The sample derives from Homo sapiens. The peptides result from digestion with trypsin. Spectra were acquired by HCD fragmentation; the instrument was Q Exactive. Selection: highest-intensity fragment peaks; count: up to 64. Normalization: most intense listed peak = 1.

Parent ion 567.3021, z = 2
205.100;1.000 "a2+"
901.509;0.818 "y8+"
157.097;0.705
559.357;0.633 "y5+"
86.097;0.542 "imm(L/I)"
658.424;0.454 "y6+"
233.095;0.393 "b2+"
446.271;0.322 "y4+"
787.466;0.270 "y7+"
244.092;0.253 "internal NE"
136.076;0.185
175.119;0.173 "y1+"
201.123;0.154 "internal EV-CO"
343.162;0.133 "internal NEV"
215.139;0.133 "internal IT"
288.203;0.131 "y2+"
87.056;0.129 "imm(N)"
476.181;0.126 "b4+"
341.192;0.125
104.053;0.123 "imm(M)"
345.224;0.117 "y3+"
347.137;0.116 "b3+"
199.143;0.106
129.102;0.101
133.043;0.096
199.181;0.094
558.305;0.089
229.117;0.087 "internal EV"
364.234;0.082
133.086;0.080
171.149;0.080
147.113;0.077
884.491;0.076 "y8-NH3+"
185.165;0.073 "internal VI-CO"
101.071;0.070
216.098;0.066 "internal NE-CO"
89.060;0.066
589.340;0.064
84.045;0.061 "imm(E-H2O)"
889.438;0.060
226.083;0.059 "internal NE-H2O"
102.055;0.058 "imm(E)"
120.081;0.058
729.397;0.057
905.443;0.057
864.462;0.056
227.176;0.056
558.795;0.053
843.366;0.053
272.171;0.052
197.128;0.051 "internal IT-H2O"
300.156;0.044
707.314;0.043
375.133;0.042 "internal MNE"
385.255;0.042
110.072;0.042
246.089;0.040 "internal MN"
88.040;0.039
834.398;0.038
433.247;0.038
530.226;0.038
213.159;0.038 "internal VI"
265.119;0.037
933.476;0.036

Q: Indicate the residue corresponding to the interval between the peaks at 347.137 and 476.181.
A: The peaks are 129.044 apart, matching glutamate (E) with residue mass 129.043.

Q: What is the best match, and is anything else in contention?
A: TMNEVITGIR
Certainty: 0.99

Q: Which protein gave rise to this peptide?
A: ATP-binding cassette sub-family C member 4 (ABCC4, O15439), residues 275 to 284.

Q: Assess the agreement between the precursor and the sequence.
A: The calculated m/z equals 567.3028; accordingly, the error equals -1.2 ppm.

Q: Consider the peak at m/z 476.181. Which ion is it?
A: m/z 476.181 represents b4+, namely the first 4 residues (TMNE), charge 1+.